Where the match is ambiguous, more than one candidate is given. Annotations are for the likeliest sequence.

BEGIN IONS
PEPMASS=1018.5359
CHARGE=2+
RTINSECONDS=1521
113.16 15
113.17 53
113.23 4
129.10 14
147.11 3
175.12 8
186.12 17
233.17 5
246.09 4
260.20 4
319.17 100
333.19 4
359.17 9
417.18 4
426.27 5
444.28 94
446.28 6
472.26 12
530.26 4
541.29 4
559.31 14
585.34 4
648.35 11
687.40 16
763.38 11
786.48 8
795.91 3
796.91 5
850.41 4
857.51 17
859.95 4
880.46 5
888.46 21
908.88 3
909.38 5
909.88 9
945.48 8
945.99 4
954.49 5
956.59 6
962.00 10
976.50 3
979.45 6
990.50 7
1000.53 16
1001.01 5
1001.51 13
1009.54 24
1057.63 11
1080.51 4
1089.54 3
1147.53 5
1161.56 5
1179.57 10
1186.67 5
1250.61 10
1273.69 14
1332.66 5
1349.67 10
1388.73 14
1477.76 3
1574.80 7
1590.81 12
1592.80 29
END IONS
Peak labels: y4+ (444.28) | b14+ (1592.80) | precursor-H2O++ (1009.54) | y16++ (888.46) | y8+ (857.51) | internal GK (186.12) | y6+ (687.40) | y5+ (559.31) | y1-H2O+ (129.10) | y12+ (1273.69) | y13+ (1388.73) | y14+ (1590.81) | y10+ (1057.63) | b6+ (763.38) | b5+ (648.35) | b12+ (1349.67) | y17++ (962.00) | b10+ (1179.57) | b11+ (1250.61) | b17++ (945.48) | y7+ (786.48) | b14-H2O+ (1574.80) | y9+ (956.59) | b8+ (979.45) | b4+ (446.28) | y4-H2O+ (426.27) | b14++ (796.91) | a2+ (233.17) | y11+ (1186.67) | b12-NH3+ (1332.66) | b10-H2O+ (1161.56) | b9+ (1080.51) | y5-H2O+ (541.29) | y2+ (260.20) | internal FGK (333.19) | y15++ (859.95) | b7+ (850.41) | y1+ (147.11) | b13+ (1477.76) | y14++ (795.91)
Possible peptides:
1) LFGKW(+15.99)DSETVAVKDPSLK, probability 0.90
Modified residues: oxidation on W5 | Theoretical neutral mass: 2035.0626 Da | Bond coverage: 16 of 17 | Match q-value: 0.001 | Protein: Small ribosomal subunit protein uS7 (rps7, Q6LXI3) | Measured neutral mass: 2035.057 Da

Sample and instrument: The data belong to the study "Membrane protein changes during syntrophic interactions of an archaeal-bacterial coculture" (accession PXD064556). Species in the dataset: Nitratidesulfovibrio vulgaris str. Hildenborough and Methanococcus maripaludis S2. Experimental condition: treatment: monoculture; material: whole cells; medium: CCMA medium, anaerobic, 37 °C; time: stationary phase. The proteins had been digested by trypsin. MS2 spectra: HCD, acquired on Orbitrap Exploris 480.